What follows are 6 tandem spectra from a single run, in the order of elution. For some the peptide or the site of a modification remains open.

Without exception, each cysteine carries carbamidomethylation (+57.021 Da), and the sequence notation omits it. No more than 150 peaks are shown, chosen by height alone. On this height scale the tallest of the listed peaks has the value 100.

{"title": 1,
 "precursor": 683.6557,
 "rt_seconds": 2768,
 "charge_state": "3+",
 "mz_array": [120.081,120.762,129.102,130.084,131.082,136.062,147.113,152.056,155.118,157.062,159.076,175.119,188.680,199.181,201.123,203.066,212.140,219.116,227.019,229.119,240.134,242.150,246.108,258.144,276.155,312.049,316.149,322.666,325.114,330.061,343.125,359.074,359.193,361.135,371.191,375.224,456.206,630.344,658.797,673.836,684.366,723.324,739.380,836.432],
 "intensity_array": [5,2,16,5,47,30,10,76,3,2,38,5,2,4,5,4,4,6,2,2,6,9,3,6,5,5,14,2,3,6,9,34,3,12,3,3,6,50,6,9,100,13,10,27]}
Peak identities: 147.113 -> y1; 276.155 -> y2; 375.224 -> y3; 630.344 -> y6; 159.076 -> b2; 246.108 -> b3; 361.135 -> b4; 129.102 -> y1-H2O; 130.084 -> y1-NH3; 258.144 -> y2-H2O; 836.432 -> y8-H3PO4; 658.797 -> y12-H2O^2; 723.324 -> y13-NH3^2; 739.380 -> y14-H3PO4^2; 343.125 -> b4-H2O; 456.206 -> b5-H2O; 131.082 -> a2; 201.123 -> internal TV; 203.066 -> internal SD; 229.119 -> internal DI; 242.150 -> internal LQ; 316.149 -> internal SDI; 371.191 -> internal LQE
Leading candidate: SASDILQESAIHS(ph)PGTVEK (98%)
Intensity explained: 50%
Bond coverage: 7 of 18
Precursor neutral mass: 2047.945 Da

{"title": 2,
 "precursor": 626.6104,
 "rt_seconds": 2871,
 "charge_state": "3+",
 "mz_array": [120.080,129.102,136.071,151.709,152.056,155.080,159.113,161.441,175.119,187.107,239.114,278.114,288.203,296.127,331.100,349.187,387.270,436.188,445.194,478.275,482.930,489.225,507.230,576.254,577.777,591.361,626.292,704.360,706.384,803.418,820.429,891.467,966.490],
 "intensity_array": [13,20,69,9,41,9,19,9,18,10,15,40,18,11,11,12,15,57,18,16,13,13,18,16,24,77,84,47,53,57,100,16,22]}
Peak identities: 288.203 -> y2; 387.270 -> y3; 591.361 -> y5; 706.384 -> y6; 820.429 -> y7; 891.467 -> y8; 239.114 -> b2; 507.230 -> b5; 489.225 -> b5-H2O; 576.254 -> b6-H3PO4; 445.194 -> b9-H3PO4^2; 155.080 -> internal GP; 120.080 -> immonium F
Leading candidate: HTGPNS(ph)PDTANDGFVRL (98%)
Intensity explained: 39%
Bond coverage: 8 of 16
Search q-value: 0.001
Precursor neutral mass: 1876.809 Da

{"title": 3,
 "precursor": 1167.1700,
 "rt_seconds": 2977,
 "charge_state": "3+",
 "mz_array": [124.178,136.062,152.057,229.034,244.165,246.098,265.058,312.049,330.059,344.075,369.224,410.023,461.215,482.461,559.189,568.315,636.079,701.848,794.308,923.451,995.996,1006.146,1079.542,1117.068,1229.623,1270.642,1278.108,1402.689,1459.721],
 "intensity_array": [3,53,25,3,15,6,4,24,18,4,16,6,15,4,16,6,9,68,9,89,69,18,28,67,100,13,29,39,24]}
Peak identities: 369.224 -> y3; 568.315 -> y5; 923.451 -> y8; 1079.542 -> y10; 1402.689 -> y13; 701.848 -> y13^2; 1459.721 -> y14; 1117.068 -> y22-H3PO4^2; 1229.623 -> y24-H3PO4^2; 265.058 -> internal PS(ph)
Leading candidate: GTEPS(ph)PGGT(ph)PQPSRPVS(ph)PAGPPEGVPEEAQPPR (55%); GT(ph)EPS(ph)PGGTPQPSRPVS(ph)PAGPPEGVPEEAQPPR (15%); GTEPS(ph)PGGT(ph)PQPS(ph)RPVSPAGPPEGVPEEAQPPR (10%); GT(ph)EPSPGGT(ph)PQPSRPVS(ph)PAGPPEGVPEEAQPPR (5%)
These differ only in where the modification sits.
Precursor neutral mass: 3498.488 Da

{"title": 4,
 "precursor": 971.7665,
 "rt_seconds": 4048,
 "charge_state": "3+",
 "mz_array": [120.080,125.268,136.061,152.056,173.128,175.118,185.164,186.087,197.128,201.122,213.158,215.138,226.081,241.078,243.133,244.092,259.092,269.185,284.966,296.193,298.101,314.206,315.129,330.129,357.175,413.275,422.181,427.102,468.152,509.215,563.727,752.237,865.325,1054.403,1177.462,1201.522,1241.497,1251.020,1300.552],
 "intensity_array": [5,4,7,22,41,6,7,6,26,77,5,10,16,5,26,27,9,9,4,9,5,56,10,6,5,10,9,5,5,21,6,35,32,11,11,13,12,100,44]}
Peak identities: 175.118 -> y1; 422.181 -> y3; 509.215 -> y4; 752.237 -> y5; 865.325 -> y6; 1177.462 -> y18^2; 1251.020 -> y19^2; 1300.552 -> y20^2; 201.122 -> b2; 314.206 -> b3; 413.275 -> b4; 296.193 -> b3-H2O; 173.128 -> a2; 185.164 -> internal LV-CO; 197.128 -> internal PV; 213.158 -> internal LV; 215.138 -> internal LE-CO; 243.133 -> internal LE; 259.092 -> internal EE; 120.080 -> immonium F
Leading candidate: SLLVFCEMRPVLESEEELY(ph)SSCR (85%)
Intensity explained: 75%
Bond coverage: 9 of 22
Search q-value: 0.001
Precursor neutral mass: 2912.278 Da

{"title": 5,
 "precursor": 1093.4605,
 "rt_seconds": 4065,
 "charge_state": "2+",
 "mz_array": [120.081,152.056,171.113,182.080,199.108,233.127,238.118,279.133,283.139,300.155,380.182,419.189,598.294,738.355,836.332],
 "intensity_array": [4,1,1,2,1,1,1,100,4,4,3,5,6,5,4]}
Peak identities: 182.080 -> y1; 279.133 -> y2; 380.182 -> y3; 300.155 -> b3; 419.189 -> y4-H2O; 171.113 -> internal TP-CO; 199.108 -> internal TP; 283.139 -> internal PAN; 120.081 -> immonium F
Leading candidate: LADFGSASM(ox)AS(ph)PANSFVGTPY (40%); LADFGSASM(ox)ASPANS(ph)FVGTPY (10%); LADFGSAS(ph)M(ox)ASPANSFVGTPY (5%); LADFGS(ph)ASM(ox)ASPANSFVGTPY (5%)
These differ only in where the modification sits.
Precursor neutral mass: 2184.906 Da

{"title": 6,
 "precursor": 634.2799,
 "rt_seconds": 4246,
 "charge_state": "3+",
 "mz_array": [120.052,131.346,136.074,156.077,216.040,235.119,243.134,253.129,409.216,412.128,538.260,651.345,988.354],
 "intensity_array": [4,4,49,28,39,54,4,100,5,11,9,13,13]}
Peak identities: 156.077 -> y1; 253.129 -> y2; 409.216 -> y4; 538.260 -> y5; 651.345 -> y6; 988.354 -> b8; 235.119 -> y2-H2O; 243.134 -> internal LE; 412.128 -> internal PAY(ph); 136.074 -> immonium Y; 216.040 -> immonium Y(ph)
Leading candidate: NSFNNPAY(ph)YVLEGVPH (60%); NS(ph)FNNPAYYVLEGVPH (25%); NSFNNPAYY(ph)VLEGVPH (5%)
These differ only in where the modification sits.
Precursor neutral mass: 1899.818 Da

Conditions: Taxonomy: Homo sapiens. Experimental condition: material: cancer cell line. Peptides were produced with trypsin as the protease. Instrument | Q Exactive Plus.